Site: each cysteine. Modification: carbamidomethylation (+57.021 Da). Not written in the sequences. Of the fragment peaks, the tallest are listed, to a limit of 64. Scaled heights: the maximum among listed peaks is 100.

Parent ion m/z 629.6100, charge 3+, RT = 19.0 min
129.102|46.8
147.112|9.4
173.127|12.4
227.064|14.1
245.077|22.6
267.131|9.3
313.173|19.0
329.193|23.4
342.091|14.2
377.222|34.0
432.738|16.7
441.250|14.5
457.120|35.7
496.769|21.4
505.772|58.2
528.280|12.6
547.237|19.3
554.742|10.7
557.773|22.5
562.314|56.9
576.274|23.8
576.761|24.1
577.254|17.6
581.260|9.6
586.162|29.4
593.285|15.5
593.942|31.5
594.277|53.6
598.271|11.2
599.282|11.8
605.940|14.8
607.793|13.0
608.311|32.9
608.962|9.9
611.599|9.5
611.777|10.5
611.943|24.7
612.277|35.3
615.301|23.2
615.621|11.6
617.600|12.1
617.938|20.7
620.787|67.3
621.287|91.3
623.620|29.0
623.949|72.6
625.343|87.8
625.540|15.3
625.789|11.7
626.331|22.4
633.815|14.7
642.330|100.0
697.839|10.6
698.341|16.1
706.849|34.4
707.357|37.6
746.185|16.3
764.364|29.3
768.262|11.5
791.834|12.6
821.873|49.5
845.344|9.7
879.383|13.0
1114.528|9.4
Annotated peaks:
m/z 329.19: y3 +PGR
m/z 625.34: y6 +PAQ
m/z 313.17: y6^2+
m/z 377.22: y7^2+ +K
m/z 441.25: y8^2+ +Q
m/z 505.77: y9^2+ +E
m/z 562.31: y10^2+ +L
m/z 642.33: y11^2+ +C
m/z 706.85: y12^2+ +E
m/z 764.36: y13^2+ +D
m/z 821.87: y14^2+ +D
m/z 879.38: y15^2+ +D
m/z 245.08: b2 +ED
m/z 608.31: y6-17
m/z 432.74: y8-17^2+
m/z 496.77: y9-18^2+
m/z 633.82: y11-17^2+
m/z 697.84: y12-18^2+
m/z 698.34: y12-17^2+
m/z 227.06: b2-18
m/z 342.09: b3-18
m/z 457.12: b4-18
m/z 586.16: b5-18
m/z 707.36: y12^2+ 13C
Rank 1: EDDDECLEQKPAQPGR
Confidence: 99%
PTMs: only the fixed ones
Molecular formula: C75H119N23O32S
Theoretical neutral mass: 1885.8112 Da
Error: -1.6 ppm
Intensity explained: 47%

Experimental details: Experimental condition: run type: standard. Ion dissociation was performed by HCD. The peptides are synthetic standards.